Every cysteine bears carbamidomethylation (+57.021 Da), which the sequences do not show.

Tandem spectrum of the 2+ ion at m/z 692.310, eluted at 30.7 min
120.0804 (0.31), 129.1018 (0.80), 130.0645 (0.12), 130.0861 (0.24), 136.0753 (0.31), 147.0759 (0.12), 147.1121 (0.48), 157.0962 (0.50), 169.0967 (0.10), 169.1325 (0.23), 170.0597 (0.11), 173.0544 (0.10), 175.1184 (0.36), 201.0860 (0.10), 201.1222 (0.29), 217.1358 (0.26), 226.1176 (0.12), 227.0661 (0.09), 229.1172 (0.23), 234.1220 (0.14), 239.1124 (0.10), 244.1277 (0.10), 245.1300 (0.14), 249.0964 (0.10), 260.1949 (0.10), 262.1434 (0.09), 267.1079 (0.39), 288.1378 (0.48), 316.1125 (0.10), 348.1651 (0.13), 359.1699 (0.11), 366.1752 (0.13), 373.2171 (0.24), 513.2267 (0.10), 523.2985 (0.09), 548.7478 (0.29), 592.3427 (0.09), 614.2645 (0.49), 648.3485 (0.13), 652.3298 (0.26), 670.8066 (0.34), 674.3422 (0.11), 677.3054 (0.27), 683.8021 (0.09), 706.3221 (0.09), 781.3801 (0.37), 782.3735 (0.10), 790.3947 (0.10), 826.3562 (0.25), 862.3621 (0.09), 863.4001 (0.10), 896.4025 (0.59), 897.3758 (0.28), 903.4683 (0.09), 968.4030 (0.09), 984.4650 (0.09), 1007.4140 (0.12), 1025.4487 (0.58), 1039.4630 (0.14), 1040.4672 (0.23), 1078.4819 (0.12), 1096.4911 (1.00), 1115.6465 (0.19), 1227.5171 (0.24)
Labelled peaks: y1 +K (147.1121), y4 +GYR (523.2985), y5 +E (652.3298), y6 +E (781.3801), y7 +D (896.4025), y8 +E (1025.4487), y8^2+ (513.2267), y9 +A (1096.4911), y9^2+ (548.7478), y10 +M (1227.5171), y10^2+ (614.2645), b1 +[+43.0058]-L (157.0962), b2 +M (288.1378), b3 +A (359.1699), y1-NH3 (130.0861), y9-H2O (1078.4819), a1 (129.1018), prec-NH3^2+ (683.8021), internal AE (201.0860), internal AED (316.1125), immonium Y (136.0753)
Peptide call: [+43.0058]-LMAEDEEGYRK (prob. 0.99)
Modified residues: carbamylation on the N-terminus
Formula: C57H90N16O22S
Monoisotopic mass: 1382.6136 Da
Measured neutral mass: 1382.605 Da
Stretches of unproven order: G8-R10

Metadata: The material is from Homo sapiens. Recorded for this sample: run type: fraction series; strain: HEK293; material: cells; dose: 1 mg peptide; fraction: 01. The proteins had been digested by trypsin. The experiment used HCD for fragmentation.